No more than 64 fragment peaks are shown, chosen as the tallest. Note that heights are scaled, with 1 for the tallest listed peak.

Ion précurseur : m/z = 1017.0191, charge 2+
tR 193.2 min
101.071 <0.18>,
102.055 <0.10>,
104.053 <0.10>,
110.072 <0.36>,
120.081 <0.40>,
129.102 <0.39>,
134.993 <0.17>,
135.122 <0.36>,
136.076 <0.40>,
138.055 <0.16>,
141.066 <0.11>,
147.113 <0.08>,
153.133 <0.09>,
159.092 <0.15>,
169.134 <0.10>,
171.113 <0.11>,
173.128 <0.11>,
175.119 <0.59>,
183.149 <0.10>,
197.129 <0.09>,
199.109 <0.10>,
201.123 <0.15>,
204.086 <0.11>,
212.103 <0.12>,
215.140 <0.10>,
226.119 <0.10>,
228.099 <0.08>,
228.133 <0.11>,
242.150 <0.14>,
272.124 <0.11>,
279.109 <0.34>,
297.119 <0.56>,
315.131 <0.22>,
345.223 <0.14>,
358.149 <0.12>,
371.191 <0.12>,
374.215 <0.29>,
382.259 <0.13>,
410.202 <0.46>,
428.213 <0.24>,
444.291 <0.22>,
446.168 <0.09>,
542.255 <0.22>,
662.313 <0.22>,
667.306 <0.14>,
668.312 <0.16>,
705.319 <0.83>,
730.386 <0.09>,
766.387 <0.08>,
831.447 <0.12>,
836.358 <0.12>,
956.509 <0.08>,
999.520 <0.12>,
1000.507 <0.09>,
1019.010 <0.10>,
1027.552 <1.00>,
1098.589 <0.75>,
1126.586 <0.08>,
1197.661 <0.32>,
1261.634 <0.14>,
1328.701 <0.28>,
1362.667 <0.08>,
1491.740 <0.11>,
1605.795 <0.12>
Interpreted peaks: 175.119 y1 +R | 345.223 y3 +GI | 444.291 y4 +V | 730.386 y7 +GND | 1027.552 y10 +PVT | 1098.589 y11 +A | 1197.661 y12 +V | 1328.701 y13 +M | 1491.740 y14 +Y | 1605.795 y15 +N | 141.066 b1 +[+43.0058]-P | 228.099 b2 +S | 315.131 b3 +S | 428.213 b4 +I | 542.255 b5 +N | 705.319 b6 +Y | 836.358 b7 +M | 297.119 b3-H2O | 410.202 b4-H2O | 169.134 internal PV-CO | 171.113 internal VA | 173.128 internal SI-CO | 197.129 internal PV | 201.123 internal SI | 228.133 internal IN | 272.124 internal DVG | 104.053 imm. M | 136.076 imm. Y
First choice: [+43.0058]-PSSINYMVAPVTGNDVGIR [90%]
Modified residues: carbamylation on the N-terminus; Matched intensity: 58%; Protein: Syntenin-1 (SDCBP, O00560); Protein positions: 86-104; Species: Homo sapiens; Neutral mass: 2032.024 Da

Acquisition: The sample was taken from Homo sapiens. Protease for the digest: trypsin. Fragmentation method: HCD.